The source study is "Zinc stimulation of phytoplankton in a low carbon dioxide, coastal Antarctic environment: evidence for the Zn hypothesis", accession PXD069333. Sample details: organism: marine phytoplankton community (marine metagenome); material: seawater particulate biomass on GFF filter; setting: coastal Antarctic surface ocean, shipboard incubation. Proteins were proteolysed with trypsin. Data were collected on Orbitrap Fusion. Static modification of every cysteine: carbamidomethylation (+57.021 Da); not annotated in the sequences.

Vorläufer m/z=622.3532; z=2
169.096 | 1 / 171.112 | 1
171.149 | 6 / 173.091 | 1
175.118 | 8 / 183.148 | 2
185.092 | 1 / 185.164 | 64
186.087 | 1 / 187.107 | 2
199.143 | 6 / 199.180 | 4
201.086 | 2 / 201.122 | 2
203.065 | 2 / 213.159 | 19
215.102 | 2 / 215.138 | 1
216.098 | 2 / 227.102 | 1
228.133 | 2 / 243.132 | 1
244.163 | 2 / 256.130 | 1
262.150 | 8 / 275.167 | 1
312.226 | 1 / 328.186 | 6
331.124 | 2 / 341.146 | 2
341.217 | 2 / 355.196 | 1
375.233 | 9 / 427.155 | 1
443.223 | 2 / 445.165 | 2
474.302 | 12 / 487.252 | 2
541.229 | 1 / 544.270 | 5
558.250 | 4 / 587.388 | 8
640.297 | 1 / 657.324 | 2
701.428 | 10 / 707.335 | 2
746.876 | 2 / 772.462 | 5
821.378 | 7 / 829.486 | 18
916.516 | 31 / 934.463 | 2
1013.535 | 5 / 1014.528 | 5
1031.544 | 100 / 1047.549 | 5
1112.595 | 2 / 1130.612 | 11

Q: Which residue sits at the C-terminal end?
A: R = arginine.

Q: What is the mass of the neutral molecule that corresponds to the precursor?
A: 1242.692 Da [(m/z − 1.00728) × 2].

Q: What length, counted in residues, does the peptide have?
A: 12 amino acid residues.

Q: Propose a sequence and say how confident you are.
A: IVDSGANIVLSR
Confidence in the match: very strong, 99%

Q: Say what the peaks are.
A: y1 (175.118); a2 (185.164); AN internal (186.087); VD-CO internal (187.107); LS internal (201.122); DS internal (203.065); b2 (213.159); VD internal (215.102); SGA internal (216.098); NI internal (228.133); y2 (262.150); b3 (328.186); DSGA internal (331.124); y3 (375.233); y4 (474.302); y5 (587.388); b7-NH3 (640.297); b7 (657.324); y6 (701.428); y7 (772.462); y8 (829.486); y9 (916.516); y10-H2O (1013.535); y10 (1031.544); y11-H2O (1112.595); y11 (1130.612)
Probable second peptide in the scan: VVLINYGPDAGK, charge 2, m/z 623.34; its peaks: b2 (199.143); b3 (312.226); y5 (487.252); y6 (544.270); y7 (707.335); y8 (821.378); y9 (934.463); y10 (1047.549)